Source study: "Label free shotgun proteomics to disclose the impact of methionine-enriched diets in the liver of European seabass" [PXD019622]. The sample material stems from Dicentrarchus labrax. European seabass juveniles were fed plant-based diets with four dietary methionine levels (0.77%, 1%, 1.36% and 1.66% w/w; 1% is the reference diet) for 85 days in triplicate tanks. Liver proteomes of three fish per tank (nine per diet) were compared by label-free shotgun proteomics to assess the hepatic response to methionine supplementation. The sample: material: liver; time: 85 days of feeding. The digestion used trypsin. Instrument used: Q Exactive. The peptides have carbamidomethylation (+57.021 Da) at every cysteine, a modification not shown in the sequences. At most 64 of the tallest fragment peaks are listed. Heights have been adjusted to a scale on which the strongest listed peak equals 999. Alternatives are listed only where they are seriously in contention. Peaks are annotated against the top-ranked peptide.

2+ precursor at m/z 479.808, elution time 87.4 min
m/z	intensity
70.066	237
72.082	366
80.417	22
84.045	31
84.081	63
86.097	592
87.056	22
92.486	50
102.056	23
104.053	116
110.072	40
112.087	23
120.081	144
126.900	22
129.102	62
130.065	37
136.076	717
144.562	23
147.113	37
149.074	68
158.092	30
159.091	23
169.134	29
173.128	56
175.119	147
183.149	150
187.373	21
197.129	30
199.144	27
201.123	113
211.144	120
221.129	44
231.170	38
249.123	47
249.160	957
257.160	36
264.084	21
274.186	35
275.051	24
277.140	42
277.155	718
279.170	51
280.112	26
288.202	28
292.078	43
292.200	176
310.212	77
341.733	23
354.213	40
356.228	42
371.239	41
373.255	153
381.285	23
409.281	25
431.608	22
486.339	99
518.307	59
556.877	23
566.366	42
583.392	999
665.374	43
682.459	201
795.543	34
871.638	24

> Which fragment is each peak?
  70.066 Imm-P
  72.082 Imm-V
  86.097 Imm-L/I
  112.087 Imm-R-NH3
  136.076 Imm-Y
  158.092 y1-NH3
  169.134 int VP-CO
  175.119 y1
  183.149 int PI-CO
  197.129 int VP
  199.144 int VV
  211.144 int PI
  249.160 a2
  257.160 y2-NH3
  274.186 y2
  277.155 b2
  292.200 y5^2
  310.212 int LVP
  341.733 y6^2
  356.228 y3-NH3
  373.255 y3
  409.281 int VPIV
  486.339 y4
  566.366 y5-NH3
  583.392 y5
  682.459 y6
  795.543 y7

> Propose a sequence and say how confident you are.
YLVPIVVR
Confidence in the match: 0.99
Runners-up: none

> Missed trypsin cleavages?
No, none.

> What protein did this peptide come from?
Serine/threonine-protein phosphatase 4 regulatory subunit 1-like (PPP4R1L, E6ZF25), residues 142 to 149 (shared; other genes: 1).

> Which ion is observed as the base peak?
The ion observed at m/z 583.392 is y5. It represents the last 5 residues (PIVVR), charge 1+.

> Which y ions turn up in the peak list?
y1, y2, y3, y4, y5, y6 and y7.